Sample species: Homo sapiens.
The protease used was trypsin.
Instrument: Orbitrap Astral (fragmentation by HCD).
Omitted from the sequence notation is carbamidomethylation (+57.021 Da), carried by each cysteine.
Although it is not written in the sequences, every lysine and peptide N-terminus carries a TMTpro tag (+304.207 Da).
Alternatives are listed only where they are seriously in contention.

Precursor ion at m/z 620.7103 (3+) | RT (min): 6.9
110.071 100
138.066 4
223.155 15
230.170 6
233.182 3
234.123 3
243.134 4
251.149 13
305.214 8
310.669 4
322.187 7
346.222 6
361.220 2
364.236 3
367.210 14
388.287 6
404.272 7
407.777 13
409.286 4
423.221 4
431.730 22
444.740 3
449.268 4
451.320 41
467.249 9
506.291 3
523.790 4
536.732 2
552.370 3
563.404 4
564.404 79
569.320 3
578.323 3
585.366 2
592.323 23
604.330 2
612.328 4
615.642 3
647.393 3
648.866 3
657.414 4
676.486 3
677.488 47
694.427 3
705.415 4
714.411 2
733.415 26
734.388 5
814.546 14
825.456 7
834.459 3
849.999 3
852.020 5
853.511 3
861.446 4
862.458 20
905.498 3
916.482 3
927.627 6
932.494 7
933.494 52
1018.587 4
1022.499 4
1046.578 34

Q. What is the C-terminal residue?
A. K = lysine.

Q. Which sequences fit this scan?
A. GSGNLEAIHIIK (prob. 0.99)

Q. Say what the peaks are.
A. 110.071 = immonium H | 223.155 = internal-IH-CO | 243.134 = internal-LE | 251.149 = internal-IH | 305.214 = tag ion | 322.187 = internal-AIH | 364.236 = internal-IHI | 407.777 = y4^2+ | 449.268 = b2 | 451.320 = y1 | 506.291 = b3 | 564.404 = y2 | 592.323 = b9^2+ | 648.866 = b10^2+ | 677.488 = y3 | 733.415 = b5 | 814.546 = y4 | 834.459 = a6 | 862.458 = b6 | 905.498 = a7 | 927.627 = y5 | 933.494 = b7 | 1018.587 = a8 | 1046.578 = b8

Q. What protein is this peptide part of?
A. T-complex protein 1 subunit beta (CCT2, P78371), residues 192 to 203.

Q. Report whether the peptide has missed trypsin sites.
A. No missed cleavages.

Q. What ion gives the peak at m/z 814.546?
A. What appears at m/z 814.546 is y4, namely the last 4 residues (HIIK), charge 1+.

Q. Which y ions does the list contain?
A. y1, y2, y3, y4 and y5.